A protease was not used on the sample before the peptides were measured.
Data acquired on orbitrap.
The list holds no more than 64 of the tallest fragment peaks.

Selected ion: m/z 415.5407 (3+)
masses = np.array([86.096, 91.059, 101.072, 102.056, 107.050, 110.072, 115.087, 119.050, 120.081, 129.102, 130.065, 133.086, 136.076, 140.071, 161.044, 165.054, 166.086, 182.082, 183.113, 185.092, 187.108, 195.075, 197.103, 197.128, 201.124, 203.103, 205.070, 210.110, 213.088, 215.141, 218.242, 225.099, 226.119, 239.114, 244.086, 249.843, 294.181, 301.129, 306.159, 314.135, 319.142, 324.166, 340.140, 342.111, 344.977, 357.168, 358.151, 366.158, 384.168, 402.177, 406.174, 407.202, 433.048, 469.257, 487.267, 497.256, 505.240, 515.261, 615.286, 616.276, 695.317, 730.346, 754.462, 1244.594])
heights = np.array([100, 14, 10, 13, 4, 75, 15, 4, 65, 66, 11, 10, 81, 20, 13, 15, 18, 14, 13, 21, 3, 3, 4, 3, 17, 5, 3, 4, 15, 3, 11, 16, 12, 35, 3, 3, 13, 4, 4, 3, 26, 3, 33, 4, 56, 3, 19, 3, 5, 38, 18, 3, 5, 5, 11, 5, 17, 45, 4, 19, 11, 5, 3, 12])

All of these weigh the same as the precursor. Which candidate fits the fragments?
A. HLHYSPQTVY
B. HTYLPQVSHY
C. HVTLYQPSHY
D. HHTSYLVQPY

B; HTYLPQVSHY.

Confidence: 0.99
Annotation:
86.096  immonium L/I
136.076  immonium Y
110.072  immonium H
515.261  b4
402.177  b3
239.114  b2
319.142  y2
616.276  y5-NH3
406.174  y3
505.240  y4
225.099  internal-SH
182.082  y1
226.119  internal-PQ
487.267  a4
101.072  immonium Q
497.256  b4-H2O
384.168  b3-H2O
730.346  y6
306.159  internal-VSH-H2O
615.286  y5-H2O
301.129  y2-H2O
197.103  internal-SH-CO
357.168  y6-NH3^2
324.166  internal-VSH
187.108  internal-VS